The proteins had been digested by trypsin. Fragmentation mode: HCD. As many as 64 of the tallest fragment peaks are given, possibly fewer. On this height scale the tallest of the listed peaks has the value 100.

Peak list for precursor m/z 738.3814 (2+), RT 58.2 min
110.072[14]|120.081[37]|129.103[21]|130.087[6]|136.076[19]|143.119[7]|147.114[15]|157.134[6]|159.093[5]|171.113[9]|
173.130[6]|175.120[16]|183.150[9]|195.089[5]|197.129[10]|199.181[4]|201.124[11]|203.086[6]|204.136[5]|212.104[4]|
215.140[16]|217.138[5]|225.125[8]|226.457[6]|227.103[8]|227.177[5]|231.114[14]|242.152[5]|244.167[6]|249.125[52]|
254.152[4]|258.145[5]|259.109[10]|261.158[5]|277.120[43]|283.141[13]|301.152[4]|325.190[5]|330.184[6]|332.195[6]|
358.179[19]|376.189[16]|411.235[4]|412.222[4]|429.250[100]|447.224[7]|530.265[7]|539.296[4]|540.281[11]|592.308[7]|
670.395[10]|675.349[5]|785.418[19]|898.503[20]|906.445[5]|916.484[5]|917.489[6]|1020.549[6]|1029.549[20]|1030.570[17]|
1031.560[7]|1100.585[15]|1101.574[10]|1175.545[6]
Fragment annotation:
m/z 120.08: imm(F)
m/z 129.10: y1-H2O
m/z 130.09: y1-NH3
m/z 143.12: VA-CO internal
m/z 147.11: y1
m/z 171.11: VA internal
m/z 203.09: AM internal
m/z 242.15: LQ internal
m/z 249.13: a2
m/z 258.15: y2-NH3
m/z 259.11: b2-H2O
m/z 277.12: b2
m/z 283.14: QPG internal
m/z 332.20: y3
m/z 358.18: b3-H2O
m/z 376.19: b3
m/z 411.24: y4-H2O
m/z 412.22: y4-NH3
m/z 429.25: y4
m/z 447.22: b4
m/z 540.28: y5-NH3
m/z 670.40: y6
m/z 785.42: y7
m/z 898.50: y8
m/z 1029.55: y9
m/z 1100.59: y10
Peptide matches:
#1 EFVAMLDLQPGQK (0.99)
Mods: none
Monoisotopic mass: 1474.7490 Da
Matched intensity: 62%
Bond coverage: 9 of 12
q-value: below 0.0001
Residues the ladder does not order: E1-F2, L8-Q9, G11-Q12